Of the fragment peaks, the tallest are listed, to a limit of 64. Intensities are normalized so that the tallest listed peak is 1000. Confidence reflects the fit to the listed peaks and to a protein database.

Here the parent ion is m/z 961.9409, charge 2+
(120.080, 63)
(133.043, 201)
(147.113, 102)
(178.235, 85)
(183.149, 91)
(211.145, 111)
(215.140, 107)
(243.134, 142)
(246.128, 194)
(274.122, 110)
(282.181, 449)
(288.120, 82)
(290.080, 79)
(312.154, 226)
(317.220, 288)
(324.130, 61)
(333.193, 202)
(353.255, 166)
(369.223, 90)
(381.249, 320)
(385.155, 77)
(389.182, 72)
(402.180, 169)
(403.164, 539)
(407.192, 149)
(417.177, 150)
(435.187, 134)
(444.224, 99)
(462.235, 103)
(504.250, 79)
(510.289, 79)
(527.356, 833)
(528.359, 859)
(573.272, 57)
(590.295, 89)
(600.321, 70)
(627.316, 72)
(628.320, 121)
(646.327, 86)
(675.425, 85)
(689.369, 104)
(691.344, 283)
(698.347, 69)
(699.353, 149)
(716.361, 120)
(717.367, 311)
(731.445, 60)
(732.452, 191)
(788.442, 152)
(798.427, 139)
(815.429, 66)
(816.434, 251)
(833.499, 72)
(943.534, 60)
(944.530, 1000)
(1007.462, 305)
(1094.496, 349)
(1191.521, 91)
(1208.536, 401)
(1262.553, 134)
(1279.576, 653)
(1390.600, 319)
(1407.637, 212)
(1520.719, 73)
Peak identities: 133.043: immonium C(cam); 147.113: y1; 215.140: a2; 243.134: b2; 333.193: y2; 385.155: b3-H2O; 402.180: int C[Carbamidomethyl]LQ; 403.164: b3; 444.224: y3-H2O; 462.235: y3; 573.272: y4-NH3; 590.295: y4; 691.344: y5; 1007.462: y8; 1094.496: y9; 1191.521: y10-NH3; 1208.536: y10; 1262.553: y11-NH3; 1279.576: y11; 1390.600: y12-NH3; 1407.637: y12; 1520.719: y13
Proposed peptide: LEC[Carbamidomethyl]LQANSGC[Carbamidomethyl]VTQEWK
Chance of being right: 99%
Molecular formula: C80H127N23O28S2
Monoisotopic mass: 1921.8662 Da
Backbone bonds with an ion: 12 of 15
Precursor neutral mass: 1921.867 Da

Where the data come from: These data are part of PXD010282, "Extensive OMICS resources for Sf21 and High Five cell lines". Species listed for the study: Spodoptera frugiperda and Trichoplusia ni. The sample: strain: High Five; material: cells; extract: tryptic peptides, high pH reversed-phase prefractionated; method: MaxQuant Andromeda peak list, HCD FTMS. Protease for the digest: trypsin. The peak lists were processed by MaxQuant, which moves fragments of known charge to their 1+ m/z.